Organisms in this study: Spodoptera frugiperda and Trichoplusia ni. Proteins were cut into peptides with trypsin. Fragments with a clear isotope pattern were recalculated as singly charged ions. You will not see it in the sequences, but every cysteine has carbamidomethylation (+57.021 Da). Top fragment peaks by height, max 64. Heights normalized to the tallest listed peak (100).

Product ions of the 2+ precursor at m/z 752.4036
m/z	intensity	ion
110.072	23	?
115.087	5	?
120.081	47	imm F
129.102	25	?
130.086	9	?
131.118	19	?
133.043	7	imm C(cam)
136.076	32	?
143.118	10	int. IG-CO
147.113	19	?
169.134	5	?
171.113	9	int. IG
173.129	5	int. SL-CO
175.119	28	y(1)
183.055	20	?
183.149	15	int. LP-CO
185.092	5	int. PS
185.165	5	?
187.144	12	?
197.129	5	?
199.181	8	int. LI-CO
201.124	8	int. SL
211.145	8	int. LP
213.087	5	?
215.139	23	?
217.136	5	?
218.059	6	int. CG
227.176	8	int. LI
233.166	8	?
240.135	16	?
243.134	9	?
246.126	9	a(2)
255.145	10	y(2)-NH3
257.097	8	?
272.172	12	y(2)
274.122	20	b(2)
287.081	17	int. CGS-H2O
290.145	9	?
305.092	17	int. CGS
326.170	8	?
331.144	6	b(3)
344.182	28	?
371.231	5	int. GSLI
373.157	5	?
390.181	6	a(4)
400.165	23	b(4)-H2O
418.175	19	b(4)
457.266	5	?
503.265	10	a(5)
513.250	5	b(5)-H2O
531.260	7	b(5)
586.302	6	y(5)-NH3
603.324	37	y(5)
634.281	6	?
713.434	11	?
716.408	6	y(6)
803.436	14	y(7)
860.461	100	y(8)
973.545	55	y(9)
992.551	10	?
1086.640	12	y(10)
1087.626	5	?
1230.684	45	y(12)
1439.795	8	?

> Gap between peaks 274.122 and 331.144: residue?
Peak-to-peak difference 57.022; matches glycine (G), residue mass 57.021.

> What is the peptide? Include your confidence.
ICGSLIGSLPSFPR
Confidence in the match: 0.99

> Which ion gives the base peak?
m/z 860.461 is y(8): the last 8 residues (GSLPSFPR), charge 1+.

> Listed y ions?
y1, y2, y5, y6, y7, y8, y9, y10 and y12.

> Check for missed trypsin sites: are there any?
No.

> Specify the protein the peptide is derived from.
tRNA-splicing endonuclease subunit Sen34 (LOC118272794, A0A9R0D9G7, Spodoptera frugiperda), residues 28 to 41; it is shared, with other genes numbering 1.